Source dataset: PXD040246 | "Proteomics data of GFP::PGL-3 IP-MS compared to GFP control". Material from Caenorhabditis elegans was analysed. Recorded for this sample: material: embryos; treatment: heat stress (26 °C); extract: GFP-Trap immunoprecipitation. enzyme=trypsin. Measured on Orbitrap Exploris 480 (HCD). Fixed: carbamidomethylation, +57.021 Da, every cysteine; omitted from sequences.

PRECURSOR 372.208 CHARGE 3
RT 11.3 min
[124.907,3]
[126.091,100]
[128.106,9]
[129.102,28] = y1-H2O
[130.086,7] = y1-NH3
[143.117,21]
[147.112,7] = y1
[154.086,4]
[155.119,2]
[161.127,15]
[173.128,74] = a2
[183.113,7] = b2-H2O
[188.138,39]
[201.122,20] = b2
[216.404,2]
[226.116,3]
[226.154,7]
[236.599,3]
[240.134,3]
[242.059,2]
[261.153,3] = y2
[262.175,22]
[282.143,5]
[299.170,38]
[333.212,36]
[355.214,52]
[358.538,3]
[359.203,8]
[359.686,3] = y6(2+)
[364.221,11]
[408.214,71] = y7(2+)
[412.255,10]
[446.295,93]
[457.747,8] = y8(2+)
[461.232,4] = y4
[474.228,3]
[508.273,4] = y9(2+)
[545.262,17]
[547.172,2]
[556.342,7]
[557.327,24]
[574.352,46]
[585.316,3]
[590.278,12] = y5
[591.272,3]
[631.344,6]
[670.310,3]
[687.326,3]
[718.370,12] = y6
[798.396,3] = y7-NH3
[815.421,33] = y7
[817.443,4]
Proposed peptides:
- VTVPKEEANK [high]
Mods: none | Calculated monoisotopic mass: 1113.6030 Da | Bond coverage: 8 of 9 | Protein match: Nuclear pore complex protein 14 (npp-14, Q17602) | Measured neutral mass: 1113.602 Da